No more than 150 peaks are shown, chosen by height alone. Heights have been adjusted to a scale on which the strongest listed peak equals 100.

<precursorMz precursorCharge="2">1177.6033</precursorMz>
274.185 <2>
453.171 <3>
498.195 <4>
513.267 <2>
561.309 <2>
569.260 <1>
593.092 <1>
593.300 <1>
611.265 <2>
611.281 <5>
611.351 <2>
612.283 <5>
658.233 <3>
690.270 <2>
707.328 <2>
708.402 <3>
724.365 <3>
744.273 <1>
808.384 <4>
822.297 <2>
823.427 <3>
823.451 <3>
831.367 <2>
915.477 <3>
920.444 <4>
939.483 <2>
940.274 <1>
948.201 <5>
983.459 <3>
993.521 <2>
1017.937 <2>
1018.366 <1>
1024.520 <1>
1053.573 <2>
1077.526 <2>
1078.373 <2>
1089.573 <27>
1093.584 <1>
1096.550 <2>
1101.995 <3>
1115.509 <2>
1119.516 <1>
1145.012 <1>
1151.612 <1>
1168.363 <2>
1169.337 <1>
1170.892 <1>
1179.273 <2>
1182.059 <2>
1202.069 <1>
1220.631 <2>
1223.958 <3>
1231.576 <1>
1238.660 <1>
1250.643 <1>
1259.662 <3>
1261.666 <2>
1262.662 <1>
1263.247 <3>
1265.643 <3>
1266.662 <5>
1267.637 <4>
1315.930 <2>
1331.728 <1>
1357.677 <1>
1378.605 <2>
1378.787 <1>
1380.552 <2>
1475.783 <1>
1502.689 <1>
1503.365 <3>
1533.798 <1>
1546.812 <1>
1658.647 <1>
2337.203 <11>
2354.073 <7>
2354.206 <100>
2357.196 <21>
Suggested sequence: DPNGNIIVNSAGIPLATNGFDVR [fairly high]
Calculated mass: 2353.2026 Da; Matched intensity: 53%; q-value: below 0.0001; Organism: Flavobacterium johnsoniae; Precursor neutral mass: 2353.192 Da
Fragment annotation: y2 (274.19), b5 (498.20), y5 (593.30), b6 (611.28), b7-NH3 (707.33), b7 (724.37), y7 (808.38), b8 (823.43), b9-NH3 (920.44), b10 (1024.52), b11-H2O (1077.53), y10 (1089.57), y12 (1259.66), b13 (1265.64), b15 (1475.78), b16 (1546.81), p (2354.21)

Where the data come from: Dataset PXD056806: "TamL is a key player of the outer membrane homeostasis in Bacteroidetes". Sample source (organism): Flavobacterium johnsoniae. Conditions of this sample: medium: CYE medium. Proteolytic enzyme: trypsin. The mass spectrometer was timsTOF Pro.